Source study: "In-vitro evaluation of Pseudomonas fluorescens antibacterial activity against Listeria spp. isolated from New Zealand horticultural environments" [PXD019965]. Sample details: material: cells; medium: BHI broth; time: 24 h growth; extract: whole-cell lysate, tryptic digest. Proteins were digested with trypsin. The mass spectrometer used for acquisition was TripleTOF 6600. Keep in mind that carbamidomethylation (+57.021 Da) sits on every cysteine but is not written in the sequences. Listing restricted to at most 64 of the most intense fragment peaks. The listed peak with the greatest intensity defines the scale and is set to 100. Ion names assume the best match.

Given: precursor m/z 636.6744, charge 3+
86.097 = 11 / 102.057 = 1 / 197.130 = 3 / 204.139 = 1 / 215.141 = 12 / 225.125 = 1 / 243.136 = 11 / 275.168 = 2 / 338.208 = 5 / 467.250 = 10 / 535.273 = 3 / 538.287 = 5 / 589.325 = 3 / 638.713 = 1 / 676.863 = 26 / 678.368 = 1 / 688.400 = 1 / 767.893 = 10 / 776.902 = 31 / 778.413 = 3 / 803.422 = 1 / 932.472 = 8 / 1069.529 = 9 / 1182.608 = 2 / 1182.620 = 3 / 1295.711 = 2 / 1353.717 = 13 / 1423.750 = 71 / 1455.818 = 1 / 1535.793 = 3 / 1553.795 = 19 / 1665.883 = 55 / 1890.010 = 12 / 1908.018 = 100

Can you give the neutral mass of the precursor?
Neutral mass: 1907.001 Da; formula: (m/z − 1.00728) × 3.

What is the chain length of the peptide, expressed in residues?
Residues: 18.

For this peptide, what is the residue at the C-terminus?
Lysine [K].

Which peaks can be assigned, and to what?
y3 +AGK: 275.168
y6 +NTV: 589.325
y7 +V: 688.400
y8 +D: 803.422
y9 +E: 932.472
y10 +H: 1069.529
y10^2: 535.273
y11 +L: 1182.608
y12 +L: 1295.711
y13^2 +G: 676.863
y14 +A: 1423.750
y15^2 +E: 776.902
y16 +L: 1665.883
b2 +EL: 243.136
b14^2: 767.893
y15-NH3: 1535.793
b2-H2O: 225.125
b3-H2O: 338.208
b4-H2O: 467.250
b5-H2O: 538.287
a2: 215.141
precursor: 1908.018
immonium L/I: 86.097

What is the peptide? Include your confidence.
ELLEAGLLHEDVNTVAGK
Match confidence: 99%

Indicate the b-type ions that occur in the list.
b2 and b14.